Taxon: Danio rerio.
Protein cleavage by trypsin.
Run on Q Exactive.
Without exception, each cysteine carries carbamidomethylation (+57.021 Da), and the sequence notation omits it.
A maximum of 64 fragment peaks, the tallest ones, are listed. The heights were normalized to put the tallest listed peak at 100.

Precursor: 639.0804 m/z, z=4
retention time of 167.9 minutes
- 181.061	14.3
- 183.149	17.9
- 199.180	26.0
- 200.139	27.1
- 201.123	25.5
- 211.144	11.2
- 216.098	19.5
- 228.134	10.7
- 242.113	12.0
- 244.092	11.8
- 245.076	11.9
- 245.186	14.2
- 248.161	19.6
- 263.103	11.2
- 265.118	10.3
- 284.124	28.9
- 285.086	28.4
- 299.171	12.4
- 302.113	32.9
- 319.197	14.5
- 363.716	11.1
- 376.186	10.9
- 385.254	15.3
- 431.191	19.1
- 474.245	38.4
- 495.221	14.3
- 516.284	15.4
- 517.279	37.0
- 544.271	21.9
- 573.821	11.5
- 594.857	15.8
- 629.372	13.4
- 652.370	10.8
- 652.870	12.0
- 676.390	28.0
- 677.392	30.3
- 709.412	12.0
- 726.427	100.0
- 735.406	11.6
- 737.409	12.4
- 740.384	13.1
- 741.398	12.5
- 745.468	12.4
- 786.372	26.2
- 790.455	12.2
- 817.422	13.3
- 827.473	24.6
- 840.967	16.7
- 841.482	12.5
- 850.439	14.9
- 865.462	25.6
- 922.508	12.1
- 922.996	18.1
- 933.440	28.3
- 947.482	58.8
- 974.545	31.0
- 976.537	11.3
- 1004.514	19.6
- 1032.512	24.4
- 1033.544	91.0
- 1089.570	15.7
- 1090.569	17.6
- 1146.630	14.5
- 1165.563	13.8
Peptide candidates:
#1 SQDELHYTYLDTFGRPVLVATK - 0.90
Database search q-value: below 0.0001
Protein match: Dolichyl-diphosphooligosaccharide--protein glycosyltransferase subunit 1 (rpn1, Q8AYB9)
Measured neutral mass: 2552.292 Da
Peak identities: y2 (248.161); y3 (319.197); y11++ (594.857); y12++ (652.370); y14++ (790.455); y15++ (840.967); y16++ (922.508); b2 (216.098); y4-NH3++ (201.123); y12++ M+1 (652.870)